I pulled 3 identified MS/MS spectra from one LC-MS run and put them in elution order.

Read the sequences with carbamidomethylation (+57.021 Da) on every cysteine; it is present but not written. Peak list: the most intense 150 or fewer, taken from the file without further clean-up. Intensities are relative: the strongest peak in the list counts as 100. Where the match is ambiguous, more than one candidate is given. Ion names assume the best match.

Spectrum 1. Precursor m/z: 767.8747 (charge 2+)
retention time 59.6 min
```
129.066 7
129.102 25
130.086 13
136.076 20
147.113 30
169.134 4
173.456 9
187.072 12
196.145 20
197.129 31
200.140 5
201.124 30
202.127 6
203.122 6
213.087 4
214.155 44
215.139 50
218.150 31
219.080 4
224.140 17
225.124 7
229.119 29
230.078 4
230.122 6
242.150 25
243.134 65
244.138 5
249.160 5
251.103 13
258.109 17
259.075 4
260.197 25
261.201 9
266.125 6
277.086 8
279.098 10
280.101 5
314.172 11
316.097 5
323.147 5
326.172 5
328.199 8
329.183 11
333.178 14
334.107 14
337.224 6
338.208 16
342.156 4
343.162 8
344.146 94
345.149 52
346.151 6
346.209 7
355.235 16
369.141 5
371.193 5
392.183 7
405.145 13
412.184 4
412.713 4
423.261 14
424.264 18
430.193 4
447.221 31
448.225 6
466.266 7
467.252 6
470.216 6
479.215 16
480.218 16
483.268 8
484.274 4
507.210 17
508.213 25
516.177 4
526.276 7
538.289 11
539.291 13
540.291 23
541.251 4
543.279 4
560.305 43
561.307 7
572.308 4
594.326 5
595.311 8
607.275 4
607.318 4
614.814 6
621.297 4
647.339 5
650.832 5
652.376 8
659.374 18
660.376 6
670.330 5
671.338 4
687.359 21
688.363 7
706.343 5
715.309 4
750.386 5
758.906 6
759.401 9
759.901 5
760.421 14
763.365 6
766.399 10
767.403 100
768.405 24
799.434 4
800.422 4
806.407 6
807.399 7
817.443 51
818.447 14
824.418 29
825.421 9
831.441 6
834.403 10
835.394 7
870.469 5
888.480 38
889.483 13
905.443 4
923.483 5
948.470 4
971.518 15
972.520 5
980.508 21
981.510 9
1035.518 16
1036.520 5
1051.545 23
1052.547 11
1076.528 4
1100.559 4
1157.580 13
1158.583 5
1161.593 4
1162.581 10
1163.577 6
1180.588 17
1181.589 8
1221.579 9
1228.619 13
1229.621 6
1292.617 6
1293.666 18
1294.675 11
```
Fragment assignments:
mz,ion
147.11,y1
218.15,y2
333.18,y3
447.22,y4
560.31,y5
659.37,y6
760.42,y7
817.44,y8
888.48,y9
1035.52,y10
1221.58,y12
1292.62,y13
243.13,b2
314.17,b3
371.19,b4
129.10,y1-18
130.09,y1-17
200.14,y2-18
201.12,y2-17
430.19,y4-17
543.28,y5-17
799.43,y8-18
800.42,y8-17
870.47,y9-18
971.52,y10-64
1100.56,y11-64
1157.58,y12-64
1228.62,y13-64
225.12,b2-18
215.14,a2
258.11,int EAG
316.10,int GEM[Oxidation]-18
329.18,int AGTV
334.11,int GEM[Oxidation]
343.16,int LND
405.15,int AGEM[Oxidation]
202.13,y2-17+i
244.14,b2+i
448.23,y4+i
561.31,y5+i
660.38,y6+i
818.45,y8+i
889.48,y9+i
972.52,y10-64+i
1036.52,y10+i
1158.58,y12-64+i
1229.62,y13-64+i
First choice: IEAGEM[Oxidation]AGTVLNDAK (secure, 99%)
Matched intensity: 36% | Cleavages seen: 13 of 14 | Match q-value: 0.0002 | Order not fixed by the main ion series: I1-E2

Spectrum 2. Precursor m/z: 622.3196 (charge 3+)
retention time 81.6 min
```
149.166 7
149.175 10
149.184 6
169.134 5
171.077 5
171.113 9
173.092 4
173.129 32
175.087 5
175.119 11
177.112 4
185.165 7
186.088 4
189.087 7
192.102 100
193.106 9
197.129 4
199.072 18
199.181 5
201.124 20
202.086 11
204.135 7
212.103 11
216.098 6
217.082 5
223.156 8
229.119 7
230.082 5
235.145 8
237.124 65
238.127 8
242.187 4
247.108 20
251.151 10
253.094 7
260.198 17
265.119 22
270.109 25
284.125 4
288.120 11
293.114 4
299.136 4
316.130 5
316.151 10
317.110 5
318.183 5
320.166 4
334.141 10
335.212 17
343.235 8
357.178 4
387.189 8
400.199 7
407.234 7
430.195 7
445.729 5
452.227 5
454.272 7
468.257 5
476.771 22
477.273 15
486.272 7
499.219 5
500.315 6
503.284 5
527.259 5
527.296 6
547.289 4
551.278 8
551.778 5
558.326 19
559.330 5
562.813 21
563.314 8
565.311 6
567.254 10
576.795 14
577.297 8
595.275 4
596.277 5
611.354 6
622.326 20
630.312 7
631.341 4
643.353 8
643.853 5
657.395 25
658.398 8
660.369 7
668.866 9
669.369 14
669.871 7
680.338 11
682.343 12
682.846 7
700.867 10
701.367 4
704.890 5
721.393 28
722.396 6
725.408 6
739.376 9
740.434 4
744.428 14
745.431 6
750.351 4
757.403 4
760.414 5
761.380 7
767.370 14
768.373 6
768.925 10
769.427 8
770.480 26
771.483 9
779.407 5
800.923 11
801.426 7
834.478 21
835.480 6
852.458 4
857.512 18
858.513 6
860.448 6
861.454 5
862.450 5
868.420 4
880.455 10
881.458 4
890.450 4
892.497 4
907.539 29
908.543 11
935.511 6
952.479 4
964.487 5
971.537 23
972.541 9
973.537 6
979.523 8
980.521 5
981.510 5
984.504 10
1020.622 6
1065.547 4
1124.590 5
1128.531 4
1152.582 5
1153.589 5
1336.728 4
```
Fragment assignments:
mz,ion
260.20,y2
407.23,y3
721.39,y6
834.48,y7
971.54,y8
486.27,y8^2
643.35,y11^2
700.87,y12^2
757.40,y13^2
800.92,y14^2
265.12,b2
242.19,y2-18
343.24,y3-64
558.33,y5-64
657.40,y6-64
770.48,y7-64
907.54,y8-64
454.27,y8-64^2
1020.62,y9-64
611.35,y11-64^2
1336.73,y12-64
668.87,y12-64^2
725.41,y13-64^2
768.93,y14-64^2
247.11,b2-18
334.14,b3-18
237.12,a2
622.33,prec^3
316.15,int SLD
317.11,int DSN
430.20,int LDSN
452.23,int SNLH
238.13,a2+i
559.33,y5-64+i
643.85,y11^2+i
658.40,y6-64+i
669.37,y12-64^2+i
669.87,y12-64^2+2i
701.37,y12^2+i
722.40,y6+i
769.43,y14-64^2+i
771.48,y7-64+i
801.43,y14^2+i
835.48,y7+i
908.54,y8-64+i
972.54,y8+i
973.54,y8+2i
First choice: YTSLDSNLHIVSQM[Oxidation]LK (secure, 99%)
Matched intensity: 39% | Cleavages seen: 9 of 15 | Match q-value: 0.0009 | Order not fixed by the main ion series: Y1-T2, S6-L8, V11-Q13, L15-K16

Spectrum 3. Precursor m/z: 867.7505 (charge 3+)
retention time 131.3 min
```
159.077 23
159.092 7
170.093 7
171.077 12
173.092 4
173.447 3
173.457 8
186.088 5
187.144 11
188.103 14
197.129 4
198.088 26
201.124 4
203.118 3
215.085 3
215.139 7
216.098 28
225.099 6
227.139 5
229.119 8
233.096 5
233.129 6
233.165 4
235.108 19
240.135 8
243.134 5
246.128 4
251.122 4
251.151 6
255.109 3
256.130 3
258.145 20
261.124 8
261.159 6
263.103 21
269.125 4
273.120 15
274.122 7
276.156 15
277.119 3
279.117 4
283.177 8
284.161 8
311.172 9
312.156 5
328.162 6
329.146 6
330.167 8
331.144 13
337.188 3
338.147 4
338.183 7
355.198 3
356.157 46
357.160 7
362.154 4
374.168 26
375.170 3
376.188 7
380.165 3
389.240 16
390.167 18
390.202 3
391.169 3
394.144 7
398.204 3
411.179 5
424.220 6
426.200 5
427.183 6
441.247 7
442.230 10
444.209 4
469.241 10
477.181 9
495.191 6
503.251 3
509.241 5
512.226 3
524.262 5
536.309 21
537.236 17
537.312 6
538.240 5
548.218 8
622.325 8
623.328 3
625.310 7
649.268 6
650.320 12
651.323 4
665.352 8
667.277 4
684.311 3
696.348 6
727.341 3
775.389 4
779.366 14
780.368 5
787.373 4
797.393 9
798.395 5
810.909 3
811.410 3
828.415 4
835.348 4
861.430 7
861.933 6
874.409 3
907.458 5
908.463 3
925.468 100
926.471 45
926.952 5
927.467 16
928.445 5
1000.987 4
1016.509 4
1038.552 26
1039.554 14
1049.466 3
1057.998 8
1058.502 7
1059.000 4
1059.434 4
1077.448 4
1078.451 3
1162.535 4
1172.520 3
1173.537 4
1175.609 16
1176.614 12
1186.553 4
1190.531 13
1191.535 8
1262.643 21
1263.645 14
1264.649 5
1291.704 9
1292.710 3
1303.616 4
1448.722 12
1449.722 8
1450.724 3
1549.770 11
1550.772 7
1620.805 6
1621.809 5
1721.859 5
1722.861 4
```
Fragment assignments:
mz,ion
276.16,y2
389.24,y3
536.31,y4
665.35,y5
828.42,y6
925.47,y7
1038.55,y8
1175.61,y9
1262.64,y10
1448.72,y11
1549.77,y12
775.39,y12^2
1620.81,y13
810.91,y13^2
1721.86,y14
861.43,y14^2
926.95,y15^2
1058.00,y17^2
159.08,b2
273.12,b3
374.17,b4
258.15,y2-18
907.46,y7-18
255.11,b3-18
356.16,b4-18
469.24,b5-18
173.09,int TA
186.09,int AN
187.14,int TI-28
188.10,int NT-28
197.13,int TI-18
198.09,int NT-18
201.12,int ID-28
215.09,int MT-18
215.14,int TI
216.10,int NT
225.10,int SH
229.12,int ID
233.10,int MT
233.13,int PY-28
233.17,int FL-28
235.11,int DF-28
243.13,int LE
251.12,int FM-28
251.15,int HL
261.12,int PY
261.16,int FL
263.10,int DF
277.12,int EF
279.12,int FM
312.16,int TID-18
330.17,int TID
338.18,int SHL
362.15,int FMT-18
375.17,int TWS
376.19,int IDF
380.17,int FMT
390.17,int PYE
390.20,int EFL
394.14,int DFM
411.18,int WSH
444.21,int NTID
495.19,int DFMT
503.25,int LPYE
512.23,int TWSH
524.26,int WSHL
537.24,int PYEF
650.32,int PYEFL
779.37,int PYEFLE
159.09,immonium W
357.16,b4-18+i
391.17,int PYE+i
537.31,y4+i
538.24,int PYEF+i
651.32,int PYEFL+i
780.37,int PYEFLE+i
811.41,y13^2+i
861.93,y14^2+i
908.46,y7-18+i
926.47,y7+i
927.47,y7+2i
1039.55,y8+i
1058.50,y17^2+i
1059.00,y17^2+2i
1176.61,y9+i
1263.65,y10+i
1264.65,y10+2i
1449.72,y11+i
1450.72,y11+2i
1550.77,y12+i
1621.81,y13+i
1722.86,y14+i
First choice: SANTIDFMTATWSHLPYEFLEK (secure, 99%)
Matched intensity: 75% | Cleavages seen: 18 of 21 | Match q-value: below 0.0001 | Order not fixed by the main ion series: S1-A2, D6-F7, E21-K22

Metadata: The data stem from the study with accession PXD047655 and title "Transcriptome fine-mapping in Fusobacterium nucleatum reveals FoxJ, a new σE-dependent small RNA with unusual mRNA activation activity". Taxonomy: Fusobacterium nucleatum subsp. nucleatum ATCC 23726. Experimental condition: strain: ATCC 23726; material: cells; genome: NZ_CP028109.1. The sample was digested using trypsin. MS instrument: Orbitrap Fusion | fragmentation: HCD.